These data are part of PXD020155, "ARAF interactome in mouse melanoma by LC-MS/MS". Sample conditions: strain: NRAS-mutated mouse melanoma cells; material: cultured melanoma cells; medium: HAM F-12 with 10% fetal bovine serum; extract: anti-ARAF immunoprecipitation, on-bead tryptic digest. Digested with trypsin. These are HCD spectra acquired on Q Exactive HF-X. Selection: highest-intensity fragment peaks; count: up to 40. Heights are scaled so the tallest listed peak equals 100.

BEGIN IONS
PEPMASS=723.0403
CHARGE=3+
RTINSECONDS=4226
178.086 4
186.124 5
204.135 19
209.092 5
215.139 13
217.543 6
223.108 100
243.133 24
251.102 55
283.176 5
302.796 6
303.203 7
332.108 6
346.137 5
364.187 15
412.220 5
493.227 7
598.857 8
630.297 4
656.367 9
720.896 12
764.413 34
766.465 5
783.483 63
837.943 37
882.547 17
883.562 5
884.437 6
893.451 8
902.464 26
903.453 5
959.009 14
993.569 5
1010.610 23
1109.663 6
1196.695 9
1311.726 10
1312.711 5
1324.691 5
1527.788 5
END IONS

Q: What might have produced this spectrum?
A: SYLEFSEDSVQVPRNLVGK, probability 99%

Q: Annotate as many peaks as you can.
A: 186.124 (y2-H2O), 204.135 (y2), 215.139 (int. LE-CO), 223.108 (a2), 243.133 (int. LE), 251.102 (b2), 303.203 (y3), 332.108 (int. SED), 364.187 (b3), 493.227 (b4), 598.857 (y11^2), 656.367 (y12^2), 720.896 (y13^2), 764.413 (y14^2), 766.465 (y7-NH3), 783.483 (y7), 837.943 (y15^2), 882.547 (y8), 893.451 (y16-H2O^2), 902.464 (y16^2), 959.009 (y17^2), 993.569 (y9-NH3), 1010.610 (y9), 1109.663 (y10), 1196.695 (y11), 1311.726 (y12), 1527.788 (y14)

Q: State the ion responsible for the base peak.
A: The signal at m/z 223.108 corresponds to a2, namely the first 2 residues (SY), charge 1+, minus CO.

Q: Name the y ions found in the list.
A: y2, y3, y7, y8, y9, y10, y11, y12, y13, y14, y15, y16 and y17.

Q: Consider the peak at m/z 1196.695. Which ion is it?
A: The ion at m/z 1196.695 is y11, corresponding to the last 11 residues (SVQVPRNLVGK), charge 1+.

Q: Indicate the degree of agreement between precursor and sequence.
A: Against the calculated m/z of 723.0392, the error is +1.6 ppm.